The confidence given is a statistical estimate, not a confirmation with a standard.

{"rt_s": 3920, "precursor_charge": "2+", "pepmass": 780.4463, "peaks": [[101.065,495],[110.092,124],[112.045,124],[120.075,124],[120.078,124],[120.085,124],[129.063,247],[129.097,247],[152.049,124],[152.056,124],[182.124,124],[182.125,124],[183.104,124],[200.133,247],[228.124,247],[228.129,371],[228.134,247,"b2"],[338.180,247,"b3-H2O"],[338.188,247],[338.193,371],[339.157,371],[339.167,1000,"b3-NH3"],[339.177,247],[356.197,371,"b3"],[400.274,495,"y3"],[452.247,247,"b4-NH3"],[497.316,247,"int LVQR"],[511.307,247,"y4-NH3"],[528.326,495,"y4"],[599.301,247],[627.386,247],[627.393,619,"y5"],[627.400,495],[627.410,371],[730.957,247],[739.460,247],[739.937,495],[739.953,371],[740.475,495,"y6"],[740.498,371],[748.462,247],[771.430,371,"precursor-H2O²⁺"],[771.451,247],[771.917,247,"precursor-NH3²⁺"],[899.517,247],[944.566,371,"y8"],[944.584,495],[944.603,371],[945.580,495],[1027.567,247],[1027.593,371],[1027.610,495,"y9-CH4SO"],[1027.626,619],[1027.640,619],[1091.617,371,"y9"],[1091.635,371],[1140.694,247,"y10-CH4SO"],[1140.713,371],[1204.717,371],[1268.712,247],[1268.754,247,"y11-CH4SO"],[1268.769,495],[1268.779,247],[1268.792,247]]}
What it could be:
1. QVQIM(ox)GFLVQRPK - 95%
Mods: oxidation on M5 | Error: +8.1 ppm | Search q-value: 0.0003 | Precursor neutral mass: 1558.878 Da | Order not shown by the fragments: Q1-V2, G6-F7, R11-K13

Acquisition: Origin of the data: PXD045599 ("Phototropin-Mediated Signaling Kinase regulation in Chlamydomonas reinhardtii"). The sample is from Chlamydomonas reinhardtii. Protease: trypsin. Instrument = TripleTOF 5600.